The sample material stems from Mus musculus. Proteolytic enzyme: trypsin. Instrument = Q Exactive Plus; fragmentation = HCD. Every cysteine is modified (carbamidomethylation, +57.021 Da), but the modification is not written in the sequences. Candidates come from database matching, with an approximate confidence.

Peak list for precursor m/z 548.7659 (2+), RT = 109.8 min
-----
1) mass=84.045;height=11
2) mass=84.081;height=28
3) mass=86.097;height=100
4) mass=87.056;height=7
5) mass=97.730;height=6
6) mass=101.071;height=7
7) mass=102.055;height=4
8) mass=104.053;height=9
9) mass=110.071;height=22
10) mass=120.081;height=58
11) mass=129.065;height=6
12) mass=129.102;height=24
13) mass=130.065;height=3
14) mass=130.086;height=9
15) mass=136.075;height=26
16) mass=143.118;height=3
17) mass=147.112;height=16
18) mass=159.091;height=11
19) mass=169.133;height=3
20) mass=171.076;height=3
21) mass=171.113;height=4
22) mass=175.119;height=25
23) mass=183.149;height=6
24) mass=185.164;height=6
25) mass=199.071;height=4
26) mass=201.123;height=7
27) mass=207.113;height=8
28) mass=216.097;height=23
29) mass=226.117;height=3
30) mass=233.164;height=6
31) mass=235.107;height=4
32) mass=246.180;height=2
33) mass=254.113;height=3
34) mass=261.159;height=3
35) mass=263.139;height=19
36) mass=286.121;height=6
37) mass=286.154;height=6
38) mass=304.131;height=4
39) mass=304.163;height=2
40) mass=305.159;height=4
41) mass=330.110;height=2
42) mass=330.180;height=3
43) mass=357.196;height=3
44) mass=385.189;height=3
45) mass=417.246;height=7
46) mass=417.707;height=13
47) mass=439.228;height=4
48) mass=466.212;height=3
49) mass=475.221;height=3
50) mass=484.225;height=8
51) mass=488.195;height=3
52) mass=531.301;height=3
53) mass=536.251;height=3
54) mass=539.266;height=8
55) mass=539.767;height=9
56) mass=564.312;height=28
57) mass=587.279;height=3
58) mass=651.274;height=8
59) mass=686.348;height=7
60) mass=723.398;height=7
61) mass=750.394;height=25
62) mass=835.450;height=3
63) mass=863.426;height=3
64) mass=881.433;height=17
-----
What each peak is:
175.119  y1
304.163  y2
417.246  y3
564.312  y4
750.394  y5
881.433  y6
216.097  b2
286.154  y2-H2O
863.426  y6-H2O
199.071  b2-NH3
330.110  b3-NH3
233.164  internal-FL-CO
261.159  internal-FL
84.045  immonium E-H2O
86.097  immonium L/I
87.056  immonium N
102.055  immonium E
104.053  immonium M
120.081  immonium F
159.091  immonium W
Ranking:
1. TNMWFLER (confident)
Formula: C50H73N13O13S
Calculated mass: 1095.5172 Da
Intensity explained: 52%
Cleavages seen: 6 of 7
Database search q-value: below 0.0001
Protein match: C2 calcium-dependent domain-containing protein 4C (C2cd4c, Q5HZI2)
Neutral mass: 1095.517 Da